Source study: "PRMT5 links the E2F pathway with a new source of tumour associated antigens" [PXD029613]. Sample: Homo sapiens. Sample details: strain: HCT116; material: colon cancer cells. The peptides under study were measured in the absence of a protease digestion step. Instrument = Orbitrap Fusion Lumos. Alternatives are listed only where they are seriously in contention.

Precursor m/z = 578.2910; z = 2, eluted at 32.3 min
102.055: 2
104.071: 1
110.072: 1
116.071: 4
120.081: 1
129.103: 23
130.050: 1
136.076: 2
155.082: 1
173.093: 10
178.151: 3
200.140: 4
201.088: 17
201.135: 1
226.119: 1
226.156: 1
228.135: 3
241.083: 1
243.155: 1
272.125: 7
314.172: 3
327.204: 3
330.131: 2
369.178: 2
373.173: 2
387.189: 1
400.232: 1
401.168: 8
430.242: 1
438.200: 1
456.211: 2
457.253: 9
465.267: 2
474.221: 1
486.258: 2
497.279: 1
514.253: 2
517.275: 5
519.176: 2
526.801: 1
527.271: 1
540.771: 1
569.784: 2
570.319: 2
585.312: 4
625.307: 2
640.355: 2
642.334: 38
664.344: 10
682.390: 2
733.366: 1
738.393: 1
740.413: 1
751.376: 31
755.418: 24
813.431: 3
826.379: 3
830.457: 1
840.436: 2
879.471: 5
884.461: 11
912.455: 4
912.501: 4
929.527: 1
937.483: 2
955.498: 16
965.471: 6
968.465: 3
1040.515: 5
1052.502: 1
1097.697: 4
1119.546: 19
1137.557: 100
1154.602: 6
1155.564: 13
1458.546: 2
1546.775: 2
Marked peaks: 116.071 (y_1); 400.232 (y_3); 457.253 (y_4); 585.312 (y_5); 642.334 (y_6); 755.418 (y_7); 884.461 (y_8); 955.498 (y_9); 201.088 (b_2); 272.125 (b_3); 401.168 (b_4); 514.253 (b_5); 912.455 (b_9); 1040.515 (b_10); 226.119 (y_2-H2O); 625.307 (y_6-NH3); 738.393 (y_7-NH3); 937.483 (y_9-H2O); 173.093 (a_2); 373.173 (a_4); 486.258 (a_5); 569.784 (p-NH3^2+); 314.172 (int(AEL)); 330.131 (int(EAE)); 102.055 (immonium E)
Top candidate: AEAELGQGRQP
Confidence in the match: 0.99
Mods: none; Calculated mass: 1154.5680 Da; Precursor mass error: -0.5 ppm; Matched intensity: 38%; Protein match: Mitochondrial ribosome-associated GTPase 2 (MTG2, Q9H4K7); Precursor neutral mass: 1154.567 Da; Order not fixed by the main ion series: A1-E2